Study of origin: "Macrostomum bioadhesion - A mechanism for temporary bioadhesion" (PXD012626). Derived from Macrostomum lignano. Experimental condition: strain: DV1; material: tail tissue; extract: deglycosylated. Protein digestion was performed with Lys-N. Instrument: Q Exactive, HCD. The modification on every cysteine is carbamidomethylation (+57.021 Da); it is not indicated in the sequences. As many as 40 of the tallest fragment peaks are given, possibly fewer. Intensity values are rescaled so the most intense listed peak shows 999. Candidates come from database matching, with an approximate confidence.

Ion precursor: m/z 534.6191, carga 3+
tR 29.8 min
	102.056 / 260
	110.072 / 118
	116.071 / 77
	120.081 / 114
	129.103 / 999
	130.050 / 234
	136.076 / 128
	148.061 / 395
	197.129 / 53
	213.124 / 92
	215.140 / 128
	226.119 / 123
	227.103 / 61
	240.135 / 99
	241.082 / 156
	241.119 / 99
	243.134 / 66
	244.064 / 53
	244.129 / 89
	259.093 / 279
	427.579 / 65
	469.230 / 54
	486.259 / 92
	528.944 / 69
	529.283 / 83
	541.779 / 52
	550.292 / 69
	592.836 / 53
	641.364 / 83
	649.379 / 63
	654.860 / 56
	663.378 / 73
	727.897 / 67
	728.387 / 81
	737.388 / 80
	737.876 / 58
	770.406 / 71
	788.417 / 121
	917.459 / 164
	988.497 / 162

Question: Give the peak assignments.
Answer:
148.061	y1+
788.417	y6+
917.459	y7+
988.497	y8+
486.259	b4+
550.292	b9++
663.378	b11++
727.897	b12++
130.050	y1-H2O+
259.093	y2-H2O+
641.364	y5-H2O+
770.406	y6-H2O+
240.135	b2-H2O+
241.119	b2-NH3+
469.230	b4-NH3+
541.779	b9-NH3++
654.860	b11-NH3++
528.944	parent-NH3+++
215.140	internal EL-CO
243.134	internal EL
244.129	internal DK
102.056	imm(E)
529.283	parent-NH3+++ M+1

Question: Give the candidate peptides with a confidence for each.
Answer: KELDKAEERLLEE (firm, 99%)

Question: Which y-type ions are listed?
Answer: y1, y6, y7 and y8.

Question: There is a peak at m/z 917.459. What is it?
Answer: The ion y7+ accounts for m/z 917.459: the last 7 residues (EERLLEE), charge 1+.